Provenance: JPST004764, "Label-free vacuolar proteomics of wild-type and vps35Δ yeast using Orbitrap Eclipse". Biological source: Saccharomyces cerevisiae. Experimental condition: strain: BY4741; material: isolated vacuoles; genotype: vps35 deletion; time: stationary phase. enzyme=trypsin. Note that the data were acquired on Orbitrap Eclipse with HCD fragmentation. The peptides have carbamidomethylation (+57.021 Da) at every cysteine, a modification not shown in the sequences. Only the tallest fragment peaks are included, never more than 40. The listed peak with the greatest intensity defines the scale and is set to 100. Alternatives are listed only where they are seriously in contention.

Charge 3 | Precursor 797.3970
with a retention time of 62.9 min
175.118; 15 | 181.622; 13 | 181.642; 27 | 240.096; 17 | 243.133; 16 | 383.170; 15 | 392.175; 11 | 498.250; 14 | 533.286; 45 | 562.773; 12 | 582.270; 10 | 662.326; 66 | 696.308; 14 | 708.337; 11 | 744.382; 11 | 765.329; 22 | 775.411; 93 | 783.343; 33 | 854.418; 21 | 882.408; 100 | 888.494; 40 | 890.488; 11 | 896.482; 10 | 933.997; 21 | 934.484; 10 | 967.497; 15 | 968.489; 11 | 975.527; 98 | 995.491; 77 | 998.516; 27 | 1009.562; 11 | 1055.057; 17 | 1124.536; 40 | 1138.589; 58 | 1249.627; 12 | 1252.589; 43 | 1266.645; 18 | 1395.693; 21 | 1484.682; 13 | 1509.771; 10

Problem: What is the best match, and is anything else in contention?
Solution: RYDFNSVIEQYSILENMLR (99%)

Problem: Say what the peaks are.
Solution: 175.12 y1; 243.13 int IE; 383.17 b6-H2O²⁺; 392.18 b6²⁺; 498.25 b8²⁺; 533.29 y4; 562.77 b9²⁺; 582.27 b4; 662.33 y5; 696.31 b5; 708.34 b11²⁺; 765.33 b6-H2O; 775.41 y6; 783.34 b6; 854.42 a7; 882.41 b7; 888.49 y7; 967.50 a8; 975.53 y8; 995.49 b8; 1124.54 b9; 1138.59 y9; 1249.63 y10-NH3; 1252.59 b10; 1266.65 y10; 1395.69 y11; 1484.68 b12-H2O

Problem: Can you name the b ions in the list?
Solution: b4, b5, b6, b7, b8, b9, b10 and b11.

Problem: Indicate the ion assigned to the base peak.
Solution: Ion: b7. m/z: 882.408. Corresponds to the first 7 residues (RYDFNSV), charge 1+.